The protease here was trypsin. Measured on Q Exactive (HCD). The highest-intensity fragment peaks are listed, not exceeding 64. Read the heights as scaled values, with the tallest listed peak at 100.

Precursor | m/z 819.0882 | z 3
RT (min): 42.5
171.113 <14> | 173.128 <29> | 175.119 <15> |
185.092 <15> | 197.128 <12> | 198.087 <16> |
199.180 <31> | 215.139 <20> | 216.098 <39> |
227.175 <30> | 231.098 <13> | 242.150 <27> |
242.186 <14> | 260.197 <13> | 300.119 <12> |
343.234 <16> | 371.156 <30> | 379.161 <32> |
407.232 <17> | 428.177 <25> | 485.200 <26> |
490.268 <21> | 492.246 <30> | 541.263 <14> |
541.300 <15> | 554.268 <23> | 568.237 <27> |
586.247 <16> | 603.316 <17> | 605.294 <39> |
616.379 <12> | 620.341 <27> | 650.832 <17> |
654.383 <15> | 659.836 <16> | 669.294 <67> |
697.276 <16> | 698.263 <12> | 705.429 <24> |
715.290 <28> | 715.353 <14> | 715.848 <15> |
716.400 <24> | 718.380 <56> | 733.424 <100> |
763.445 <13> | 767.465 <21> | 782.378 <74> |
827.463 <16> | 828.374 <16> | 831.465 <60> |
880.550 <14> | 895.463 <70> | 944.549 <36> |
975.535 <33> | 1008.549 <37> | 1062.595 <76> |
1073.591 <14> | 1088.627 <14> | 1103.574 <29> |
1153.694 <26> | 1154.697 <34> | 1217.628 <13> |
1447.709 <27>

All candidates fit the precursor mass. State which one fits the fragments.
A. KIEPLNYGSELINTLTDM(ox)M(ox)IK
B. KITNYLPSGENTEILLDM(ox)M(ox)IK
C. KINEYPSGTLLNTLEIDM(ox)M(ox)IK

Option B. Matches among the b and y ions: 5 for A, 14 for B and 7 for C.

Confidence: very strong
Peak labels: [(260.197, "y2"), (407.232, "y3"), (554.268, "y4"), (669.294, "y5"), (782.378, "y6"), (895.463, "y7"), (1008.549, "y8"), (242.186, "b2"), (343.234, "b3"), (620.341, "b5"), (733.424, "b6"), (1103.574, "b10"), (659.836, "b12^2"), (1447.709, "b13"), (490.268, "y4-CH4SO"), (605.294, "y5-CH4SO"), (718.380, "y6-CH4SO"), (831.465, "y7-CH4SO"), (944.549, "y8-CH4SO"), (1073.591, "y9-CH4SO"), (603.316, "b5-NH3"), (716.400, "b6-NH3"), (650.832, "b12-H2O^2"), (715.353, "b13-H2O^2"), (715.848, "b13-NH3^2"), (705.429, "a6"), (371.156, "int. PSGE"), (379.161, "int. TNY"), (485.200, "int. PSGEN"), (492.246, "int. ITNY"), (586.247, "int. PSGENT")]